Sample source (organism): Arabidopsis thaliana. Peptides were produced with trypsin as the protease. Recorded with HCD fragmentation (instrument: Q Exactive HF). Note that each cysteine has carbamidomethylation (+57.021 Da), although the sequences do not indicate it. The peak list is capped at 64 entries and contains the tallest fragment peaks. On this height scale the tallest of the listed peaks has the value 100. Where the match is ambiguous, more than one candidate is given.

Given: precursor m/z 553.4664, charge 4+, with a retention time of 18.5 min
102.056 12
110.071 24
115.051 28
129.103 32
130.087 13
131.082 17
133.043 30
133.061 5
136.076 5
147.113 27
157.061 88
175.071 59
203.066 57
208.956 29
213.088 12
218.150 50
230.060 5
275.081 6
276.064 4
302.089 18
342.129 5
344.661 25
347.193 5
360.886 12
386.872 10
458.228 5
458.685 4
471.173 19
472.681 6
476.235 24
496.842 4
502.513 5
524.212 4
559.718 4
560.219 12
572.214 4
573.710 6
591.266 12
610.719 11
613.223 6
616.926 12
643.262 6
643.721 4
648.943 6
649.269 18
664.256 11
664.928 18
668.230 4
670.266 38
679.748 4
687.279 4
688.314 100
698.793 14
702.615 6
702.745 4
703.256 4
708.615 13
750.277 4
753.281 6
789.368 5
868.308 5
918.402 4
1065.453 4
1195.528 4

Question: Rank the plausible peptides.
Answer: SDCNNSHHGHM(ox)ETPDEEAK - 99%

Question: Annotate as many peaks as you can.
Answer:
y6: 688.314
a2: 175.071
b2: 203.066
y2: 218.150
y17+++: 670.266
y1-H2O: 129.103
imm. C(cam): 133.043
y1: 147.113
y6++: 344.661
y4: 476.235
imm. H: 110.071
internal-PDEE: 471.173
y12++: 698.793
y18+++: 708.615
y1-NH3: 130.087
imm. E: 102.056
y16+++: 616.926
internal-PD: 213.088
y5: 591.266
internal-CN: 275.081
b10++: 573.710
y3: 347.193
y7: 789.368
b15++: 868.308
internal-PDE: 342.129
y4-H2O: 458.228
y8: 918.402
b12-H2O++: 702.745
y9: 1065.453
internal-DC: 276.064
y9-H2O++: 524.212
y11-CH4SO: 1195.528

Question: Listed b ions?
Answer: b2, b10 and b15.